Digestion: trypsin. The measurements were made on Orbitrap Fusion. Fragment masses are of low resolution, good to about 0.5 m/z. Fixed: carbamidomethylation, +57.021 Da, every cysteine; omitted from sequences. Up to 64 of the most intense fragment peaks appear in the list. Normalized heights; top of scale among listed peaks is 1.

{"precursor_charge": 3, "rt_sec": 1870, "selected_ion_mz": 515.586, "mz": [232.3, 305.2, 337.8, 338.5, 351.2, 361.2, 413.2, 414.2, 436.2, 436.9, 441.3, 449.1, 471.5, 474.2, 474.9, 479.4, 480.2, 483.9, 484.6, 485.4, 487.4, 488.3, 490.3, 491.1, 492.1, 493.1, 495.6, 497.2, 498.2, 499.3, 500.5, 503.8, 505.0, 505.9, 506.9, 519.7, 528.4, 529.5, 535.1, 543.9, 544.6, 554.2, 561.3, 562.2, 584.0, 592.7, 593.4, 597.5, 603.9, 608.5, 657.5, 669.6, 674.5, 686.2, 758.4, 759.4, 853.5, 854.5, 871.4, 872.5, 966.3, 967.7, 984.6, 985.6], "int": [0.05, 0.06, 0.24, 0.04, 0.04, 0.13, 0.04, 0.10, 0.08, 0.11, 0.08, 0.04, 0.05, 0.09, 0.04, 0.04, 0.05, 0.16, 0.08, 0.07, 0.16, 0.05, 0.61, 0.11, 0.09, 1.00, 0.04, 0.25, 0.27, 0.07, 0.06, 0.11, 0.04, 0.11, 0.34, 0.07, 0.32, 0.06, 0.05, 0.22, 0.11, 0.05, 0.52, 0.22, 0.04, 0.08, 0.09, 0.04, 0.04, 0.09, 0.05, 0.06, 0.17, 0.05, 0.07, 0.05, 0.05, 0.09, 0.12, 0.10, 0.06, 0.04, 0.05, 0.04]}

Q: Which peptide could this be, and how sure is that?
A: {"EAEELDALIAEEGR": "99%"}

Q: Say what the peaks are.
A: 493.1 -> b9(2+), 490.3 -> y4, 561.3 -> y5, 528.4 -> b10(2+), 337.8 -> y6(2+), 543.9 -> y10(2+), 562.2 -> y5 13C, 674.5 -> y6, 487.4 -> y9(2+), 483.9 -> b9-18(2+), 361.2 -> y3, 871.4 -> b8, 491.1 -> y4 13C, 608.5 -> y11(2+), 436.2 -> b8(2+), 441.3 -> b4-18, 758.4 -> b7, 232.3 -> y2, 984.6 -> b9, 853.5 -> b8-18, 985.6 -> b9 13C

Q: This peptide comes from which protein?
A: Glutamyl-tRNA(Gln) amidotransferase subunit A (gatA, A0AAC9QVC8), residues 54 to 67.